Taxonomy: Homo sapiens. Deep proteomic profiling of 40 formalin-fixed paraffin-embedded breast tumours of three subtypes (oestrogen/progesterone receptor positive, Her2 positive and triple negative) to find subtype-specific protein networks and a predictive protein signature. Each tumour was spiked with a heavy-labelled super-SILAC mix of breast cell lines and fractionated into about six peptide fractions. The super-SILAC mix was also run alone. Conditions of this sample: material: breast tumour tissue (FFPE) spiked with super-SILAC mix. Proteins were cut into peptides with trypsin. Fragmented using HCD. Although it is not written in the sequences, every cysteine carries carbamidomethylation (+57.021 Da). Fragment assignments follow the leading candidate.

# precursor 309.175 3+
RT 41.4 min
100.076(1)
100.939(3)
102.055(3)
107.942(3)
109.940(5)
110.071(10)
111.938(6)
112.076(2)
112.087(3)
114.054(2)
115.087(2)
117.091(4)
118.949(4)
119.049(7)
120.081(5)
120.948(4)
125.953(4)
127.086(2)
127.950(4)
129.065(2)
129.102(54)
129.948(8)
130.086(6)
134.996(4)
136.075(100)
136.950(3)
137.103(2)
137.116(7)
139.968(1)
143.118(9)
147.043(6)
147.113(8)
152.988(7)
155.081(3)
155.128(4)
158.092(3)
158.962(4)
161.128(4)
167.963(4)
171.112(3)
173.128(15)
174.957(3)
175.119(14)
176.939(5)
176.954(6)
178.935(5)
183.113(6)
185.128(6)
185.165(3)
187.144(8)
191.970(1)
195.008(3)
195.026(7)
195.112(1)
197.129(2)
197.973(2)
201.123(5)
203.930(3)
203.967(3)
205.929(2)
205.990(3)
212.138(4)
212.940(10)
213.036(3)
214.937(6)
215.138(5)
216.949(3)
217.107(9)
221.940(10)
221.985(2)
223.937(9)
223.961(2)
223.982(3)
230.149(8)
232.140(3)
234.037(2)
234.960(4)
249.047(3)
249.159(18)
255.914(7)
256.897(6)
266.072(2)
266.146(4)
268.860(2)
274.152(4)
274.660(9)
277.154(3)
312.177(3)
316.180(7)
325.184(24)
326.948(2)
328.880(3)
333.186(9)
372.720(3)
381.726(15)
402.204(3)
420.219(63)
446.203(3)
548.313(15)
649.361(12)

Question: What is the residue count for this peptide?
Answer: It has 8 residues.

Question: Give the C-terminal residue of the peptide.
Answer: R (arginine).

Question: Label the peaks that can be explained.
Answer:
- 175.119: y1
- 333.186: y3
- 420.219: y4
- 548.313: y5
- 274.660: y5++
- 649.361: y6
- 325.184: y6++
- 381.726: y7++
- 277.154: b2
- 158.092: y1-NH3
- 402.204: y4-H2O
- 266.146: y5-NH3++
- 316.180: y6-H2O++
- 372.720: y7-H2O++
- 249.159: a2
- 187.144: int. IT-CO
- 197.129: int. IT-H2O
- 212.138: int. TK-H2O
- 215.138: int. IT
- 230.149: int. TK
- 112.087: imm R-NH3
- 136.075: imm Y

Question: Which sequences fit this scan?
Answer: YITKSGTR
Confidence in the match: almost certain

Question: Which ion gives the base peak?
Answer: Peak at m/z 136.075, assigned imm Y: the immonium ion of tyrosine.

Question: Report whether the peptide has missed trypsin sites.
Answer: 1: after K4.

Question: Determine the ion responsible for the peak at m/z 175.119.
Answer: mz=175.119; ion=y1; description=the last residue (R), charge 1+